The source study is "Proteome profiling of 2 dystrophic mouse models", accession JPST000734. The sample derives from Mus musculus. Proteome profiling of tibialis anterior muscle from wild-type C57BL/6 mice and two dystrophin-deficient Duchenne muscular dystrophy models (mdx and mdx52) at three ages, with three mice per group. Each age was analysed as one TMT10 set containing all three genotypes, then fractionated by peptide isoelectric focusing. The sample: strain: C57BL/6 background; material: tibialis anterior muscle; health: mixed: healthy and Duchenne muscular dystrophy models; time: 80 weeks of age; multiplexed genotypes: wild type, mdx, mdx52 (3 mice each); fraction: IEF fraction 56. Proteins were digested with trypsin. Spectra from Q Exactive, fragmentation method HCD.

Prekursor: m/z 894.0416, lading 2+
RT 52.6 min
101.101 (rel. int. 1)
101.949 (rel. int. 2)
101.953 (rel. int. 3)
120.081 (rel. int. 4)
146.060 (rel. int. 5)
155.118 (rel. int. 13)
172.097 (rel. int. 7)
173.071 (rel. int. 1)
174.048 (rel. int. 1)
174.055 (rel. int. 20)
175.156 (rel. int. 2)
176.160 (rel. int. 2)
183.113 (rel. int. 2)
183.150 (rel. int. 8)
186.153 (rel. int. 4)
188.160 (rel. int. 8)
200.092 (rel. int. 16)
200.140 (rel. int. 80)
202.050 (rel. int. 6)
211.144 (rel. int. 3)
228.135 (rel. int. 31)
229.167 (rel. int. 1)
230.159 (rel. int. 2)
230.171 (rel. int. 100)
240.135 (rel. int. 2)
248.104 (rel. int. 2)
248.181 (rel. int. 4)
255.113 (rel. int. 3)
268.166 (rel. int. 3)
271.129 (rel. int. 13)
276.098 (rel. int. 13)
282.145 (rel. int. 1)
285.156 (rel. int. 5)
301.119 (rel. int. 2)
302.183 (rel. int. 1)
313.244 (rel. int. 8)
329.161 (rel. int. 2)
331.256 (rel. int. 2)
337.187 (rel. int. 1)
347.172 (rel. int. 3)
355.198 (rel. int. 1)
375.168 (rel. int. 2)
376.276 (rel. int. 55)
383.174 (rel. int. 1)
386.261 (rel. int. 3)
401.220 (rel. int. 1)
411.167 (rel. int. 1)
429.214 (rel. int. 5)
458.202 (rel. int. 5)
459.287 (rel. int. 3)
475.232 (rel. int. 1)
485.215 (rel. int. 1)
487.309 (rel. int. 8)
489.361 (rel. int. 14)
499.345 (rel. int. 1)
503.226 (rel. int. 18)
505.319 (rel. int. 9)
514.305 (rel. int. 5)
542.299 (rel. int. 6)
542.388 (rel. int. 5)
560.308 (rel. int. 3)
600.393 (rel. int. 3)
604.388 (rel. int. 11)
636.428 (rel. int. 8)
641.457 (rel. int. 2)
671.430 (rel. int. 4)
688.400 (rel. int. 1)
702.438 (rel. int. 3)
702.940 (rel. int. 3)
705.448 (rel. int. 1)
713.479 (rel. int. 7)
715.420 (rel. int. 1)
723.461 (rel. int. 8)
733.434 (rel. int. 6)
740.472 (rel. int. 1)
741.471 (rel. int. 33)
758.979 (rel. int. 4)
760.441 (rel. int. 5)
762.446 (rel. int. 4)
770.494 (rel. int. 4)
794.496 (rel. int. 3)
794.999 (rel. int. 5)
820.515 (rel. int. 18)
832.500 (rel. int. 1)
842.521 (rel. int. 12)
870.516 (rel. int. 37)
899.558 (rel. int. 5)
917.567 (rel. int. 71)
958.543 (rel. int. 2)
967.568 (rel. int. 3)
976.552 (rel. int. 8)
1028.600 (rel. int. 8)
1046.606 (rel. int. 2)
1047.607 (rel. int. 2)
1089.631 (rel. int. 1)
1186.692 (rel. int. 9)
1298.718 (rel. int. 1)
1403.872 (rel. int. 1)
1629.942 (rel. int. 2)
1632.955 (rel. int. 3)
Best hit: [+229.1629]-VALK[+100.0160]EPPSFIK[+229.1629], 90%
Chemical formula: C79[13C]8H141N15[15N]2O22 | Precursor mass error: +2.3 ppm | Bond coverage: 7 of 10
Interpreted peaks: 120.08 [Imm-F]; 230.17 [whole tag]; 282.15 [internal-PPS]; 376.28 [y1]; 429.21 [internal-PPSF]; 459.29 [y6^2]; 489.36 [y2]; 542.30 [internal-PPSFI]; 636.43 [y3]; 705.45 [y4-18]; 713.48 [a4]; 723.46 [y4]; 741.47 [b4]; 820.52 [y5]; 842.52 [a5]; 870.52 [b5]; 899.56 [y6-18]; 917.57 [y6]; 967.57 [b6]; 1028.60 [y7-18]; 1046.61 [y7]; 1047.61 [y7 iso1]; 1298.72 [b9]